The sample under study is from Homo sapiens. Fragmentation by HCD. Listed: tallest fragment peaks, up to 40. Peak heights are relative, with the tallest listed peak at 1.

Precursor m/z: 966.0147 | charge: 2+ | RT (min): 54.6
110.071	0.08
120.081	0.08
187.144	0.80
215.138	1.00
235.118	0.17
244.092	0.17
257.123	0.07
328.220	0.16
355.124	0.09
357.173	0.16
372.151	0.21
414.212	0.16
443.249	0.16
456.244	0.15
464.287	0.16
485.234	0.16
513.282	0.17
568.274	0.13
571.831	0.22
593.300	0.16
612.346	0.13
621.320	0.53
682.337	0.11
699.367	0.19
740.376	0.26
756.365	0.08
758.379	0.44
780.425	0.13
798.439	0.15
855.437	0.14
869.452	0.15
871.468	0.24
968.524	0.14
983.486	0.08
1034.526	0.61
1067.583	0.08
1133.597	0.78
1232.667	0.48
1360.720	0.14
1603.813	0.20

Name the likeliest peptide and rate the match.
TLIDQQVVYIHPSSALF
Estimated probability: 99%

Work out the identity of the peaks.
H immonium: 110.071
F immonium: 120.081
a2: 187.144
b2: 215.138
int HP: 235.118
int DQ: 244.092
int QQ: 257.123
b3: 328.220
int IDQ: 357.173
int DQQ: 372.151
int YIH: 414.212
b4: 443.249
int PSSAL: 456.244
int IDQQ: 485.234
int VYIH: 513.282
y6: 621.320
b6-NH3: 682.337
b6: 699.367
y7-H2O: 740.376
y7: 758.379
b7-H2O: 780.425
b7: 798.439
y8: 871.468
y9: 1034.526
y10: 1133.597
y11: 1232.667
y12: 1360.720
y14: 1603.813

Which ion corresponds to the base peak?
m/z: 215.138 | Ion: b2 | Description: the first 2 residues (TL), charge 1+

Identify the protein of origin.
ATP-dependent RNA helicase DHX8 (DHX8, Q14562), residues 1126 to 1142.

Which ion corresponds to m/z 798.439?
m/z 798.439 is labelled b7, which refers to the first 7 residues (TLIDQQV), charge 1+.

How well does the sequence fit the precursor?
Theory gives m/z 966.0173; the error is then -2.7 ppm.